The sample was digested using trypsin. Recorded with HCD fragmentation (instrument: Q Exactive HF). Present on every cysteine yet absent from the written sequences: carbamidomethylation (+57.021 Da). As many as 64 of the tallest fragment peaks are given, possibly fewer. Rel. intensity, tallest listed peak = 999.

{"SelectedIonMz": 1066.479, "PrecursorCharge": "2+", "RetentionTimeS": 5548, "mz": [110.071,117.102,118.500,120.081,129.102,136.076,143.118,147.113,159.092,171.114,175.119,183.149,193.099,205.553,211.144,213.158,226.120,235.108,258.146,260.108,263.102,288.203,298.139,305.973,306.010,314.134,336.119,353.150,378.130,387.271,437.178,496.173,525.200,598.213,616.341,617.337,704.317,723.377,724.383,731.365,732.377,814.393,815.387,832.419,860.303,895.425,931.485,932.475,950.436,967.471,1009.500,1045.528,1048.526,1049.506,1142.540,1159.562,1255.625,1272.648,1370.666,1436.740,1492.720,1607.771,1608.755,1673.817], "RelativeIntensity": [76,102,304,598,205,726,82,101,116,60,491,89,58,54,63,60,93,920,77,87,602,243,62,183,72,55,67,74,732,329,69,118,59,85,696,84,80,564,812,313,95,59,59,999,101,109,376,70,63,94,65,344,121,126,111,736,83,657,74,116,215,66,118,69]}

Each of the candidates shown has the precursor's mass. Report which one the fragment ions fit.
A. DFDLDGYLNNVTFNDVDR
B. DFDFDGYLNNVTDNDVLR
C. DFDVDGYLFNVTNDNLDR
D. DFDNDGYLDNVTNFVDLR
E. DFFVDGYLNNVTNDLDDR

It's B: DFDFDGYLNNVTDNDVLR. b and y ions matched: 3 for A, 16 for B, 3 for C, 4 for D and 2 for E.

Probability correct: 99%
Fragment assignments: 120.081 is F immonium, 136.076 is Y immonium, 175.119 is y(1), 213.158 is internal-VL, 235.108 is a(2), 263.102 is b(2), 288.203 is y(2), 336.119 is internal-DGY, 378.130 is b(3), 387.271 is y(3), 525.200 is b(4), 616.341 is y(5), 731.365 is y(6), 814.393 is y(7)-H2O, 815.387 is y(7)-NH3, 832.419 is y(7), 860.303 is b(7), 931.485 is y(8), 1045.528 is y(9), 1142.540 is y(10)-NH3, 1159.562 is y(10), 1255.625 is y(11)-NH3, 1272.648 is y(11), 1492.720 is y(13), 1607.771 is y(14)